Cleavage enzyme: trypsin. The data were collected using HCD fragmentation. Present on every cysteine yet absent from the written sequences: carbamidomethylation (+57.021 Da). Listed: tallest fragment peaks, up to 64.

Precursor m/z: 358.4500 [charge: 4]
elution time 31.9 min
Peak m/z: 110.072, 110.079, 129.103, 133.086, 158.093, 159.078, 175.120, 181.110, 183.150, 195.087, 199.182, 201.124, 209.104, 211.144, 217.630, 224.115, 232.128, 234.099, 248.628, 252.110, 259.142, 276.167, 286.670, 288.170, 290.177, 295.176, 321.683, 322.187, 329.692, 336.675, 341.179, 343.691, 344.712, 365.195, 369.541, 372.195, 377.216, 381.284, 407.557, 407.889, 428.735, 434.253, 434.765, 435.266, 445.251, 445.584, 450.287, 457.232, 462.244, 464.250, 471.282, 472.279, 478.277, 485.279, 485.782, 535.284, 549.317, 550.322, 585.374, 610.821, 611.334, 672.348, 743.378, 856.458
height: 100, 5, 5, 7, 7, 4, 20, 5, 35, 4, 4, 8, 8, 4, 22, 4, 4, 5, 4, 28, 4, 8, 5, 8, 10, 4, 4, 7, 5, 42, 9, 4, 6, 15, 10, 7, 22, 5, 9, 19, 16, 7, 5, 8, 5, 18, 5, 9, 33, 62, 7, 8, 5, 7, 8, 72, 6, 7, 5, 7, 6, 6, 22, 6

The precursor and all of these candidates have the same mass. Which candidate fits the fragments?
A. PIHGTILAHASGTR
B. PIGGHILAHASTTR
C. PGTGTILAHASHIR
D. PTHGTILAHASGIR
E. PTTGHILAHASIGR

B, i.e. PIGGHILAHASTTR.

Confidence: 90%
Identified fragments: imm H 110.072; y1-NH3 158.093; int. AS 159.078; y1 175.120; int. AH-CO 181.110; a2 183.150; int. GH 195.087; int. AH 209.104; b2 211.144; y4-NH3^2 224.115; int. GGH 252.110; y2-NH3 259.142; y2 276.167; b6^2 288.170; int. LAH 322.187; y6^2 336.675; b7^2 344.712; int. IGGH 365.195; y10^3 369.541; y7^2 372.195; y3 377.216; y12^3 407.557; y8^2 428.735; a5 434.253; y13^3 445.251; b5 462.244; y4 464.250; y9^2 485.279; y9^2 iso1 485.782; y5 535.284; y12^2 610.821; y6 672.348; y7 743.378; y8 856.458